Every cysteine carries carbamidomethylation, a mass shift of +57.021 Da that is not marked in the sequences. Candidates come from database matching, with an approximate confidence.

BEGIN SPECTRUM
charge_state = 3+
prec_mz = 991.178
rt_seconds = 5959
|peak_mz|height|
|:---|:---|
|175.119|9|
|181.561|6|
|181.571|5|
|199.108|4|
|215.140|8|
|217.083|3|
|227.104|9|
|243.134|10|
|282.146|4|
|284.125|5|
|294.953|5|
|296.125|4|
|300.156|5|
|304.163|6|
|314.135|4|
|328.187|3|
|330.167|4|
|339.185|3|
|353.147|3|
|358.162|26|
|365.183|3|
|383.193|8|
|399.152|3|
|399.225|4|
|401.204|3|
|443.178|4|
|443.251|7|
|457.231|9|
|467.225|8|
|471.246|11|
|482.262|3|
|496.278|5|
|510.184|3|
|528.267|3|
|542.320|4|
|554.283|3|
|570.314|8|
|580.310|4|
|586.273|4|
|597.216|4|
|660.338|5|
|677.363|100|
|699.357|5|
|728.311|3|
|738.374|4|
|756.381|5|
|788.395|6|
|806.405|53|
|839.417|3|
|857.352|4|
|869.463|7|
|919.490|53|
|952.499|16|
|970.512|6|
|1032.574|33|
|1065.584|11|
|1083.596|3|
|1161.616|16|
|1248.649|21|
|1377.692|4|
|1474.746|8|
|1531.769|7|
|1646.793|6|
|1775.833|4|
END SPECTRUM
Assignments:
175.119	y1
199.108	int. PE-CO
215.140	a2
217.083	int. ES
227.104	int. PE
243.134	b2
282.146	y4-NH3 2+
284.125	int. GPE
296.125	int. PES-H2O
300.156	int. EK[+42.0106]
304.163	y2
314.135	int. PES
328.187	int. DLV
330.167	a3
339.185	y5 2+
358.162	b3
383.193	int. EK[+42.0106]T-H2O
399.152	int. EDGP
399.225	int. VEK[+42.0106]
401.204	int. EK[+42.0106]T
443.178	int. PESE
443.251	a4
457.231	int. EDLV
467.225	y3
471.246	b4
542.320	a5
570.314	b5
580.310	y4
660.338	y5-NH3
677.363	y5
699.357	b6
788.395	y6-H2O
806.405	y6
869.463	b7
919.490	y7
952.499	b8-H2O
970.512	b8
1032.574	y8
1065.584	b9-H2O
1083.596	b9
1161.616	y9
1248.649	y10
1377.692	y11
1474.746	y12
1531.769	y13
1646.793	y14
1775.833	y15
Interpretation: IEDLVEK[+42.0106]TILEDGPESELLEPLYER
How sure: 0.99
Modifications: acetylation on K7
Elemental formula: C132H211N29O48
Share of listed intensity explained: 89%
Bonds covered: 23 of 24
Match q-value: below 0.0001
Protein match: ABC transporter ATP-binding protein ARB1 (ARB1, P40024)

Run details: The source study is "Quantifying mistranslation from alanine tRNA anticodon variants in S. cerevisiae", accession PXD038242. The sample was taken from Saccharomyces cerevisiae. Experimental condition: material: cells; medium: medium lacking leucine and uracil. Proteins were cut into peptides with trypsin. Spectra from Orbitrap Eclipse, fragmentation method HCD.